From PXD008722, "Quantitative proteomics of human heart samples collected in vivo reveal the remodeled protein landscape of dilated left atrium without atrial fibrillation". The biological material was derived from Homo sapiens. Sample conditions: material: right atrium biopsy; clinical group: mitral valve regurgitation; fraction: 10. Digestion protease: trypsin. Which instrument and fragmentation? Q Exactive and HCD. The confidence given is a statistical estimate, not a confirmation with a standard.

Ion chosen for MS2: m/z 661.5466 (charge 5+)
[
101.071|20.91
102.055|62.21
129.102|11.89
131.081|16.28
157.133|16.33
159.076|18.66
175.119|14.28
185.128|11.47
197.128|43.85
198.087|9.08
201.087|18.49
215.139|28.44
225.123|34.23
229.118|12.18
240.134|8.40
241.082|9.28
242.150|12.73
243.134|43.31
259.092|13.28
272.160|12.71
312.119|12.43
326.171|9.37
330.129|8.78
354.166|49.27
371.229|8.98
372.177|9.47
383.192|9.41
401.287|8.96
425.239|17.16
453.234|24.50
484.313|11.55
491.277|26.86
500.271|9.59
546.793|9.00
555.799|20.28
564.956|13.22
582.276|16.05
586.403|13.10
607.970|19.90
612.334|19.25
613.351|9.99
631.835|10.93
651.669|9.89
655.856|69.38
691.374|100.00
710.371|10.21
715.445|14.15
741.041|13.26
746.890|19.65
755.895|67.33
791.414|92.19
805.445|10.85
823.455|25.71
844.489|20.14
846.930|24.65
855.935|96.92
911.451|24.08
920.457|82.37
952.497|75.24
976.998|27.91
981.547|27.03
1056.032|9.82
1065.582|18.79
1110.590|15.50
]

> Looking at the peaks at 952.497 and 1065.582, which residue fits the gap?
Delta = 113.085; match: leucine or isoleucine (L/I) (residue mass 113.084).

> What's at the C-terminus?
Arginine, R.

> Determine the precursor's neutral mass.
Multiplying (m/z − 1.00728) by 5 gives a neutral mass of 3302.697 Da.

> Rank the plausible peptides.
  [Gln->pyro-Glu]-QLEVEKLELQSALEEAEASLEHEEGKILR [0.99]

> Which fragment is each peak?
y1 175.119, y3 401.287, y5 586.403, y6 715.445, y7 844.489, y8 981.547, y8++ 491.277, y9 1110.590, y9++ 555.799, y10++ 612.334, y11++ 655.856, y12++ 691.374, y13++ 755.895, y14++ 791.414, y15++ 855.935, y16++ 920.457, y17++ 976.998, y17+++ 651.669, y19++ 1056.032, b2 225.123, b3 354.166, b4 453.234, b5 582.276, b6 710.371, b7 823.455, b8 952.497, b9 1065.582, y9-H2O++ 546.793, y13-H2O++ 746.890, y15-H2O++ 846.930, y16-H2O++ 911.451, b7-H2O 805.445, b11-H2O++ 631.835, a2 197.128, a3 326.171, a4 425.239, SA-CO internal 131.081, AL-CO internal 157.133, SA internal 159.076, AL internal 185.128, EA internal 201.087, LE-CO internal 215.139, EV internal 229.118, EE-H2O internal 241.082, LQ internal 242.150, LE internal 243.134, EE internal 259.092, SAL internal 272.160, EEA-H2O internal 312.119, EEA internal 330.129, EKL internal 371.229, LEE internal 372.177, KLEL internal 484.313, EKLE internal 500.271, Q immonium 101.071, E immonium 102.055